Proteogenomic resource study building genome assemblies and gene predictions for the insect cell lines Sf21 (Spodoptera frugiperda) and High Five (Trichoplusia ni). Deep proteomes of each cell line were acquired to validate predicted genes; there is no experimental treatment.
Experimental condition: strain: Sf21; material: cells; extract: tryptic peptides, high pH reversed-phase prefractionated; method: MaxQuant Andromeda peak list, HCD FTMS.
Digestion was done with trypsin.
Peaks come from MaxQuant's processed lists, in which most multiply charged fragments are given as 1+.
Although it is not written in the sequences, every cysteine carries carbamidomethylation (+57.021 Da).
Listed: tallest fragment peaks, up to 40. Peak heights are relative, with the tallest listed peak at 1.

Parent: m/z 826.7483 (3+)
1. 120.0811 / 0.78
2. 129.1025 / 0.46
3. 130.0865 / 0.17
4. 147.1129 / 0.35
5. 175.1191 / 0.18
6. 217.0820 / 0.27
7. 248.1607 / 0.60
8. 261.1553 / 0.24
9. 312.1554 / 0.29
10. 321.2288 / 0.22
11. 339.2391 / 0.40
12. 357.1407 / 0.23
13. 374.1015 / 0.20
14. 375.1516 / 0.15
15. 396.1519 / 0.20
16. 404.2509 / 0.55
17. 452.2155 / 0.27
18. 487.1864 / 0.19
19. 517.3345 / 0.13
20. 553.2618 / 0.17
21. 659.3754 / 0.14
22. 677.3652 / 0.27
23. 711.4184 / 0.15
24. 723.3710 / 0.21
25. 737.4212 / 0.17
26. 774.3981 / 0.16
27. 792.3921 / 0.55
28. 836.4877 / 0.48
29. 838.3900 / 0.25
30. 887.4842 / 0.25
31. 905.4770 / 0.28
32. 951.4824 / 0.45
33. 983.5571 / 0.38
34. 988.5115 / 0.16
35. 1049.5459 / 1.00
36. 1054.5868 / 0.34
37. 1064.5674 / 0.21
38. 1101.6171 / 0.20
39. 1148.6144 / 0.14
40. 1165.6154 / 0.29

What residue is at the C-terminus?
Lysine [K].

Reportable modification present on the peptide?
Yes. To report: oxidation on M14.

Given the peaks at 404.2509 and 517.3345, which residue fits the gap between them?
It works out to 113.0836, which fits leucine or isoleucine (L/I) (residue mass 113.0841).

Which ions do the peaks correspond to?
147.1129 y1, 248.1607 y2, 404.2509 y4, 517.3345 y5, 677.3652 y6, 792.3921 y7, 905.4770 y8, 339.2391 b3, 737.4212 b7, 836.4877 b8, 983.5571 b9, 1054.5868 b10, 129.1025 y1-H2O, 130.0865 y1-NH3, 988.5115 y9-CH4SO, 321.2288 b3-H2O, 1165.6154 b11-NH3, 312.1554 internal-PVD, 120.0811 imm(F)

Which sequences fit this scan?
KPIPVDSVFAQDEM[Oxidation]IDCIGVTK
Confidence: confident